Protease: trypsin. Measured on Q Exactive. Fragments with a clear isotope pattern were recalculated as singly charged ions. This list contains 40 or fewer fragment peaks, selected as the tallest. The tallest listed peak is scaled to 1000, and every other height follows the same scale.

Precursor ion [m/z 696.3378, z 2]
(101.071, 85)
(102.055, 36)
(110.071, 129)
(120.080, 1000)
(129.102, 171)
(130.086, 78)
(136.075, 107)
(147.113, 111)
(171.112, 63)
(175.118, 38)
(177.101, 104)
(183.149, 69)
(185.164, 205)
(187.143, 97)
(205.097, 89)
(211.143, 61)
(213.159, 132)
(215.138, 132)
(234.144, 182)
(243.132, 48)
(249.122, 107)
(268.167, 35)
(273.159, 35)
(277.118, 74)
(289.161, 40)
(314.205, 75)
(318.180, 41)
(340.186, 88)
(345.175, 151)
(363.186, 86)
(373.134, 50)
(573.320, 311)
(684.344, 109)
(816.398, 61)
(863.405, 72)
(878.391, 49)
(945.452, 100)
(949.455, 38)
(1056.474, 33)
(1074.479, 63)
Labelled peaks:
imm(F)	120.080
y5+	573.320
y2+	234.144
y1-H2O+	129.102
y3-H2O+	345.175
int(IE-CO)	215.138
y1+	147.113
int(FE-CO)	249.122
int(GF-CO)	177.101
y8+	945.452
int(GF)	205.097
int(PIE)	340.186
y3+	363.186
imm(Q)	101.071
y1-NH3+	130.086
int(FE)	277.118
int(PI-CO)	183.149
b2+	171.112
int(PI)	211.143
y7+	816.398
int(EDQ)	373.134
int(IE)	243.132
b3+	318.180
imm(E)	102.055
y9-H2O+	1056.474
Peptide: LGFEEDQPIESK, probability 0.99
Modified residues: none; Theoretical neutral mass: 1390.6616 Da; Precursor error: -0.4 ppm; Cleavages seen: 8 of 11